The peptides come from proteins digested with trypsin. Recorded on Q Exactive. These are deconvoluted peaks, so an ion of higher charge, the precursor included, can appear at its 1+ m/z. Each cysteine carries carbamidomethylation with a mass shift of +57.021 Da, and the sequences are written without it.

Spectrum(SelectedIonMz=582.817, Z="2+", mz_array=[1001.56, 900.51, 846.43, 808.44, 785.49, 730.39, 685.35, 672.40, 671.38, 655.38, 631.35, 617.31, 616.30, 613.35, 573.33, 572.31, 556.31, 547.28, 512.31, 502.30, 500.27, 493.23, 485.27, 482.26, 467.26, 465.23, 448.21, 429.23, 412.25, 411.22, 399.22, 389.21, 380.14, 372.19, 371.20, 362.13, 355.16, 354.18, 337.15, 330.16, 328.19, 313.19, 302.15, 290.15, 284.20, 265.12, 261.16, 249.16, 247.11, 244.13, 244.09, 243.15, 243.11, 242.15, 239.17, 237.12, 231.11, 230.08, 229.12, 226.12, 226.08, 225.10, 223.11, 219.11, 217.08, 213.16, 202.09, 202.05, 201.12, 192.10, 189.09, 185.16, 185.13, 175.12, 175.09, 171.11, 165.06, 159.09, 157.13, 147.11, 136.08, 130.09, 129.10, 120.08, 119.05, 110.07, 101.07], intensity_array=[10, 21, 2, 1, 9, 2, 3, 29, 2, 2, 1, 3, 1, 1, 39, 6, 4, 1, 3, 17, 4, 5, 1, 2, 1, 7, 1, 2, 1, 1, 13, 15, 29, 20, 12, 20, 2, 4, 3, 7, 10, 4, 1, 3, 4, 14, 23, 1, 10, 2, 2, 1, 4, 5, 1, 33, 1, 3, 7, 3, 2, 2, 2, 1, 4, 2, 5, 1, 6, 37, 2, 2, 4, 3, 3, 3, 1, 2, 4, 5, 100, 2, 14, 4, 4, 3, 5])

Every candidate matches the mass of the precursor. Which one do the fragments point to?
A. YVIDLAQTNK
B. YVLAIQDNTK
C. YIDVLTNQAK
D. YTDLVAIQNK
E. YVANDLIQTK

Candidate D.

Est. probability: 99%
Annotation:
101.07	imm. Q
129.10	y1-H2O
130.09	y1-NH3
136.08	imm. Y
147.11	y1
157.13	int. AI-CO
171.11	int. VA
185.13	int. AI
185.16	int. LV-CO
189.09	int. TD-CO
201.12	int. DL-CO
213.16	int. LV
217.08	int. TD
229.12	int. DL
237.12	a2
242.15	int. IQ
243.11	int. QN
243.15	y2-H2O
244.13	y2-NH3
247.11	b2-H2O
261.16	y2
265.12	b2
284.20	int. LVA
313.19	int. AIQ
328.19	int. DLV
330.16	int. TDL
362.13	b3-H2O
371.20	y3-H2O
372.19	y3-NH3
380.14	b3
389.21	y3
399.22	int. DLVA
412.25	int. VAIQ
429.23	int. TDLV
465.23	a4
485.27	y4-NH3
493.23	b4
502.30	y4
556.31	y5-NH3
573.33	y5
655.38	y6-NH3
672.40	y6
785.49	y7
900.51	y8
1001.56	y9